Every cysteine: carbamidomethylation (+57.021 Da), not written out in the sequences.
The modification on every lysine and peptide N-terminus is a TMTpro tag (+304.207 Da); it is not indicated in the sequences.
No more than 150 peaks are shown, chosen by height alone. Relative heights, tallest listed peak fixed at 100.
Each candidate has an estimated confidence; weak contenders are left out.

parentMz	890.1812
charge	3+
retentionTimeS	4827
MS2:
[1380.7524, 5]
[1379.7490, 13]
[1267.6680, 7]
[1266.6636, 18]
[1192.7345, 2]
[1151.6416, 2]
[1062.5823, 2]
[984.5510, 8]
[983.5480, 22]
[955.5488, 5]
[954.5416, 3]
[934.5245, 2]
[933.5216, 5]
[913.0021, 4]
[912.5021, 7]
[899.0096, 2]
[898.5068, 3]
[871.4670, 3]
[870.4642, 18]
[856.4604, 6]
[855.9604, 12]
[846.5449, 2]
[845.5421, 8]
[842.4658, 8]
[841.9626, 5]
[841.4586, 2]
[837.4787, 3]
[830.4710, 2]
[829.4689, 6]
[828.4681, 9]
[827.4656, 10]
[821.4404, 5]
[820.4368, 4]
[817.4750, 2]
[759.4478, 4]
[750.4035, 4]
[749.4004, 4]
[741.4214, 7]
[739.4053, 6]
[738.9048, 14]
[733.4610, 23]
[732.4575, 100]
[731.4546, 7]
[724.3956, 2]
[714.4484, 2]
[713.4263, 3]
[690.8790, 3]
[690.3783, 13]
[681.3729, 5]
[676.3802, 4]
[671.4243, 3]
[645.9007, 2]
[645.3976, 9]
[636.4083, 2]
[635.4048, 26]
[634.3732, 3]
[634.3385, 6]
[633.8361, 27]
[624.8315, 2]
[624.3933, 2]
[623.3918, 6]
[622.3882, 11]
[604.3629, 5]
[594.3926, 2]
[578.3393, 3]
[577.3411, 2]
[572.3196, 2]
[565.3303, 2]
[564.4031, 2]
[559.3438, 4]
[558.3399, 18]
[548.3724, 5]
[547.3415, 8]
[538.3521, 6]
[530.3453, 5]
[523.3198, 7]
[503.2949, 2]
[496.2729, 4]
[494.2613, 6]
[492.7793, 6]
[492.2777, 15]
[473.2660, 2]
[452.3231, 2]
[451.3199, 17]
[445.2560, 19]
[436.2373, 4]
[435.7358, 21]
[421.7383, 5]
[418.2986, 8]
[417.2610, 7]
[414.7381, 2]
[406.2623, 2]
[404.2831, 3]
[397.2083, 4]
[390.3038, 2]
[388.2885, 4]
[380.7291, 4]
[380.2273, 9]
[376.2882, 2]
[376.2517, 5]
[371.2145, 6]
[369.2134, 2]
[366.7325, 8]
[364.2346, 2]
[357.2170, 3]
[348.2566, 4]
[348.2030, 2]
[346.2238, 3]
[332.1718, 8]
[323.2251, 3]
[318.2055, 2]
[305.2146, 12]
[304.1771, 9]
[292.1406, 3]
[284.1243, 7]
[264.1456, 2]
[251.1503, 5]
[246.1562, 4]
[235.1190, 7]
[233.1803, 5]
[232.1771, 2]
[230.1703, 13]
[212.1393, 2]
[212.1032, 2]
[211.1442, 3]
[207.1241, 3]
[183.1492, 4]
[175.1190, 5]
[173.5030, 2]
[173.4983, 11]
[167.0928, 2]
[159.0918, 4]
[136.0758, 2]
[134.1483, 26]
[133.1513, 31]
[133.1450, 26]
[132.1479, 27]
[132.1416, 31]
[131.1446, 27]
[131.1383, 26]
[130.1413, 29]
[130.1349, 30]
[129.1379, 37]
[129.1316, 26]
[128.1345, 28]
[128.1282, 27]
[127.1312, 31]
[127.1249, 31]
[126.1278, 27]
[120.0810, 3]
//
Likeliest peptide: LEGHELPADLPPHLIPPSK
Reliability: very high, 99%
Monoisotopic mass: 2667.5245 Da | Error: -1.0 ppm | Intensity explained: 80% | Cleavages seen: 16 of 18 | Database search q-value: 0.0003 | Species: Rattus norvegicus
Peak identities: 126.1278 -> reporter; 127.1249 -> reporter; 127.1312 -> reporter; 128.1282 -> reporter; 128.1345 -> reporter; 129.1316 -> reporter; 129.1379 -> reporter; 130.1349 -> reporter; 130.1413 -> reporter; 131.1383 -> reporter; 131.1446 -> reporter; 132.1416 -> reporter; 132.1479 -> reporter; 133.1450 -> reporter; 133.1513 -> reporter; 134.1483 -> reporter; 183.1492 -> LP-28 internal; 207.1241 -> PH-28 internal; 211.1442 -> LP internal; 235.1190 -> PH internal; 251.1503 -> HL internal; 284.1243 -> PAD internal; 305.2146 -> cleaved tag; 318.2055 -> y3^2+; 332.1718 -> PPH internal; 348.2030 -> PHL internal; 364.2346 -> HLI internal; 366.7325 -> y4^2+; 371.2145 -> b4^2+; 390.3038 -> a1; 397.2083 -> LPAD internal; 418.2986 -> b1; 435.7358 -> b5^2+; 436.2373 -> b5^2+ isotope; 445.2560 -> LPPH internal; 451.3199 -> y1; 452.3231 -> y1 isotope; 492.2777 -> b6^2+; 492.7793 -> b6^2+ isotope; 494.2613 -> PADLP internal; 538.3521 -> y2; 547.3415 -> b2; 558.3399 -> PPHLI internal; 559.3438 -> PPHLI internal isotope; 604.3629 -> b3; 624.8315 -> b9-18^2+; 633.8361 -> b9^2+; 634.3385 -> b9^2+ isotope; 635.4048 -> y3; 636.4083 -> y3 isotope; 645.3976 -> y9^2+; 645.9007 -> y9^2+ isotope; 681.3729 -> b10-18^2+; 690.3783 -> b10^2+; 690.8790 -> b10^2+ isotope; 713.4263 -> a4; 714.4484 -> y4-18; 732.4575 -> y4; 733.4610 -> y4 isotope; 738.9048 -> b11^2+; 739.4053 -> b11^2+ isotope; 741.4214 -> b4; 759.4478 -> y11^2+; 842.4658 -> a5; 845.5421 -> y5; 846.5449 -> y5 isotope; 855.9604 -> b13^2+; 856.4604 -> b13^2+ isotope; 870.4642 -> b5; 871.4670 -> b5 isotope; 912.5021 -> b14^2+; 913.0021 -> b14^2+ isotope; 955.5488 -> y15-18^2+; 983.5480 -> b6; 984.5510 -> b6 isotope; 1062.5823 -> b7-18; 1151.6416 -> b8; 1192.7345 -> y8; 1266.6636 -> b9; 1267.6680 -> b9 isotope; 1379.7490 -> b10; 1380.7524 -> b10 isotope

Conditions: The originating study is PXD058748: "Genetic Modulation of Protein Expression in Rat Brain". The specimen is from Rattus norvegicus. Experimental condition: material: whole brain. Proteins were cut into peptides with trypsin. Mass spectrometer Orbitrap Fusion, fragmentation HCD.